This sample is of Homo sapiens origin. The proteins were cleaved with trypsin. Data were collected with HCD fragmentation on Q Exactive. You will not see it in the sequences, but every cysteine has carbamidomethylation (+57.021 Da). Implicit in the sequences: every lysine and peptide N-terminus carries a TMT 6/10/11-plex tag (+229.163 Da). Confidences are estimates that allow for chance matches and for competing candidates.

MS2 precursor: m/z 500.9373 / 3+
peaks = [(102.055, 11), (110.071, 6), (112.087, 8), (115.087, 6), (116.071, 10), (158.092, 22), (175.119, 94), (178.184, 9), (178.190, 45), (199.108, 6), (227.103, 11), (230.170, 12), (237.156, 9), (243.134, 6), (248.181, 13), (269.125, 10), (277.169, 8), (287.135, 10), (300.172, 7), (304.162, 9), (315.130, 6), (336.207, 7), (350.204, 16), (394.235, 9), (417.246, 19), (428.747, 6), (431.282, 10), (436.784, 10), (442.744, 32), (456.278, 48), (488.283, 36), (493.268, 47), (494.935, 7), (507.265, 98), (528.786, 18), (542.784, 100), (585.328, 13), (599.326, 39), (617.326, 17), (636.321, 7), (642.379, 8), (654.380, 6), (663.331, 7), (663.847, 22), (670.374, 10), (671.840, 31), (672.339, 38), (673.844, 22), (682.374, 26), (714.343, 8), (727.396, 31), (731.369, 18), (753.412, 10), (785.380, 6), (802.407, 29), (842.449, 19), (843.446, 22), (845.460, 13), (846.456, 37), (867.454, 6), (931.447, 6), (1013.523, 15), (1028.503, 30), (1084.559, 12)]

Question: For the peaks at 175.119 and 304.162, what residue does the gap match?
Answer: Measured gap 129.043 versus residue mass 129.043: a match to glutamate (E).

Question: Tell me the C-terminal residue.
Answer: The residue is arginine (R).

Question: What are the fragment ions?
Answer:
542.784  b8 2+
507.265  b7 2+
175.119  y1
456.278  b2-NH3
599.326  b9 2+
488.283  y4
442.744  b6 2+
1028.503  y9
802.407  y7
682.374  b4-NH3
663.847  b10 2+
158.092  y1-NH3
417.246  y3
731.369  y6
617.326  y5
350.204  b4 2+
1013.523  b7
1084.559  b8
230.170  whole tag
227.103  PE internal
102.055  Imm-E
753.412  b5-NH3
287.135  y2-NH3
304.162  y2
237.156  b2 2+
112.087  Imm-R-NH3
277.169  b3-NH3 2+
714.343  y6-NH3
494.935  precursor-H2O 3+
867.454  b6-NH3
931.447  y8
785.380  y7-NH3
199.108  PE-CO internal
315.130  EAN internal
243.134  LE internal

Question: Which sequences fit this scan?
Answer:
1) SRPEANEALER, probability 0.99

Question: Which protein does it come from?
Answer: Chloride intracellular channel protein 4 (CLIC4, Q9Y696), residues 132 to 142.

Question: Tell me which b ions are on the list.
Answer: b2, b4, b6, b7, b8, b9 and b10.